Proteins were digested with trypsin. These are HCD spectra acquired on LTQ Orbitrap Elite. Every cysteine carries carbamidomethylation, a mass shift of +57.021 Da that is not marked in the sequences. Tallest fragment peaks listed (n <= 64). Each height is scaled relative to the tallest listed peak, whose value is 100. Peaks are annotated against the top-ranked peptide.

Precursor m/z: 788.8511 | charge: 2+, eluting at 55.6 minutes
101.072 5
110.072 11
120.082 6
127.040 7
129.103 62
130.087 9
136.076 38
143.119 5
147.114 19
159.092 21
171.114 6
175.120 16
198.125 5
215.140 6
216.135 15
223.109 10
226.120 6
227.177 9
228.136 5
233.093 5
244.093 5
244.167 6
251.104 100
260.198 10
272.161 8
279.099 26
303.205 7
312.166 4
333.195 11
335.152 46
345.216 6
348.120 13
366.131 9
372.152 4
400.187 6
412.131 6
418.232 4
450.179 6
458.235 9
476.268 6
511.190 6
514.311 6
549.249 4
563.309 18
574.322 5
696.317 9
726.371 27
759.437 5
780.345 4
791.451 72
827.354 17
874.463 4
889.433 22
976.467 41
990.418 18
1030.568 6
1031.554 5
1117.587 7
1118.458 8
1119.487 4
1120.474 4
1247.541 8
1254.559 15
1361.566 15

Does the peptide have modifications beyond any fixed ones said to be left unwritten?
No, there is none to report.

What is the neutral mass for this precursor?
1575.688 Da [(m/z − 1.00728) × 2].

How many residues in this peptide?
Residues: 12.

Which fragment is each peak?
175.120 → y1
335.152 → y2
450.179 → y3
549.249 → y4
696.317 → y5
827.354 → y6
990.418 → y7
1247.541 → y9
1361.566 → y10
216.135 → b2
198.125 → b2-18
312.166 → b3-18
780.345 → precursor-17^2
372.152 → internal NEQ
101.072 → imm Q
120.082 → imm F
136.076 → imm Y

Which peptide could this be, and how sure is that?
SKNEQYMFVDCR
P(correct): 99%
Alternatives: none

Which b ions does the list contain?
b2.

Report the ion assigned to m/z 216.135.
The identity of the m/z 216.135 peak is b2: the first 2 residues (SK), charge 1+.

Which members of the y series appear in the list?
y1, y2, y3, y4, y5, y6, y7, y9 and y10.

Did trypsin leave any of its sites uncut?
Cleavage did not occur after K2; the total is 1.